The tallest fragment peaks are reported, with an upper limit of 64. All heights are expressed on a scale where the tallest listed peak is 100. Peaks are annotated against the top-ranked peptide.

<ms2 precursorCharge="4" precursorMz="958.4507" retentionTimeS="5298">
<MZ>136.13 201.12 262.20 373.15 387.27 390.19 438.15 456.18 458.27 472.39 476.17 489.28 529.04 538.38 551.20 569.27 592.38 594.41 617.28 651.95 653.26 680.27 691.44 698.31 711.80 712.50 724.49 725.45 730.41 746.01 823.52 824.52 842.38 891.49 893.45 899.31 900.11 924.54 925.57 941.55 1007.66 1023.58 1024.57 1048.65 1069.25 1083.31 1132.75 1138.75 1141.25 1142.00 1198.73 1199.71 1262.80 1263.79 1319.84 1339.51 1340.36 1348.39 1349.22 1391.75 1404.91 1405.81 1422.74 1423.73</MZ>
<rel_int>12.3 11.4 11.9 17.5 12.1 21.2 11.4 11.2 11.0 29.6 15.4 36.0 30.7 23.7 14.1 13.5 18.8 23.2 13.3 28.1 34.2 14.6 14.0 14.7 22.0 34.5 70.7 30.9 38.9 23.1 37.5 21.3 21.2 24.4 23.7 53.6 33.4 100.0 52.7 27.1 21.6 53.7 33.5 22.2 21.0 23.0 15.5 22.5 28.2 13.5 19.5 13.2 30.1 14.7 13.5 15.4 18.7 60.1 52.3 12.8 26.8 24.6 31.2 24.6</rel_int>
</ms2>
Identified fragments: 262.20 y2 +SR; 538.38 y4 +YI; 653.26 y5 +D; 724.49 y6 +A; 823.52 y7 +V; 924.54 y8 +T; 1023.58 y9 +V; 387.27 b6(2+); 472.39 b8(2+) +AV; 529.04 b9(2+) +L; 594.41 b10(2+) +M; 651.95 b11(2+) +D; 680.27 b12(2+) +G; 746.01 b13(2+) +M; 1141.25 b21(2+); 1262.80 b23(2+) +NE; 842.38 b23(3+); 1319.84 b24(2+) +N; 1348.39 b25(2+) +G; 899.31 b25(3+); 1404.91 b26(2+) +L; 136.13 immonium Y; 725.45 y6 iso1; 824.52 y7 iso1; 925.57 y8 iso1; 1024.57 y9 iso1
Call: RRTDEDAVLMDGMTESDTASVNENGLVTVADYISR
Certainty: very high, 99%
Monoisotopic mass: 3829.7735 Da
Share of listed intensity explained: 53%
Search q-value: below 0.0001
From protein: RNA-binding protein FXR1 (FXR1, P51114)
Protein's organism: Homo sapiens
Observed mass: 3829.774 Da

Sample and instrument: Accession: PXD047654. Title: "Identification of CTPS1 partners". The analysed material came from Homo sapiens. The study asks which proteins associate with the CTP synthetase CTPS1. GFP-tagged CTPS1 or GFP alone was stably expressed in CTPS1-knockout HEK293T cells and pulled down with anti-GFP beads for interactor identification by LC-MS/MS, with four independent samples per bait. Sample details: strain: HEK293T; material: cells; extract: GFP-Trap immunoprecipitate, on-bead tryptic digest. Proteolysis was carried out with trypsin. Precursors were fragmented using HCD; instrument: Orbitrap Fusion. Fragments were measured at unit resolution, so match them within 0.5 m/z.